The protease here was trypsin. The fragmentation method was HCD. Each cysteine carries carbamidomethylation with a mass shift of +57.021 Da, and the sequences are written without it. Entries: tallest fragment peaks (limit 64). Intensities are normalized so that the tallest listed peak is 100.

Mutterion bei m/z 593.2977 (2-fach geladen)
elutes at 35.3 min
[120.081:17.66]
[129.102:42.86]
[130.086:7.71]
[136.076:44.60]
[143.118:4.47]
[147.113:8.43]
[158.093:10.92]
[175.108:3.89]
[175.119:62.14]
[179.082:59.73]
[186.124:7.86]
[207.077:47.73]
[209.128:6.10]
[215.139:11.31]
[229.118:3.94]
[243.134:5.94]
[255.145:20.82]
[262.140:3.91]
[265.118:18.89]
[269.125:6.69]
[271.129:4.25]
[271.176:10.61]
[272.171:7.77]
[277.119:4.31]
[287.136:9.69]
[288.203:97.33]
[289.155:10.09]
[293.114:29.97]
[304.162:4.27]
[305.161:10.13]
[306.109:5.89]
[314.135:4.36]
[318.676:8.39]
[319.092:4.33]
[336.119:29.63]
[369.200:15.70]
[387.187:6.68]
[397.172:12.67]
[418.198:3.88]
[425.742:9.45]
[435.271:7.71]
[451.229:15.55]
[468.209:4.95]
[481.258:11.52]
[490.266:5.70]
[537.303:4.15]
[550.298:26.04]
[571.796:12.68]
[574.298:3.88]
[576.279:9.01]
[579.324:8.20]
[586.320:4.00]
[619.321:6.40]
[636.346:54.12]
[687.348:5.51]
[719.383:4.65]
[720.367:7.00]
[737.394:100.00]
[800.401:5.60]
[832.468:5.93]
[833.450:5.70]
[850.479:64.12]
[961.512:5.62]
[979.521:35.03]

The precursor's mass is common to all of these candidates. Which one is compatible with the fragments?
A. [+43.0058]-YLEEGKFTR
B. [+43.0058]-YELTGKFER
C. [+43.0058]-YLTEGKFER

Answer: B
Match counts for b and y ions: 6 for A, 14 for B and 9 for C.

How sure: confident, 99%
Matched peaks: imm(F) 120.081 | imm(Y) 136.076 | y1-NH3 158.093 | y1 175.119 | a1 179.082 | internal-GK 186.124 | b1 207.077 | internal-LT 215.139 | internal-EL 243.134 | internal-FE 277.119 | y2-NH3 287.136 | y2 304.162 | y5 2+ 318.676 | b2 336.119 | y6 2+ 369.200 | y7 2+ 425.742 | y3 451.229 | y8-H2O 2+ 481.258 | y8 2+ 490.266 | y4 579.324 | y5-NH3 619.321 | y5 636.346 | y6-H2O 719.383 | y6-NH3 720.367 | y6 737.394 | y7-H2O 832.468 | y7-NH3 833.450 | y7 850.479 | y8-H2O 961.512 | y8 979.521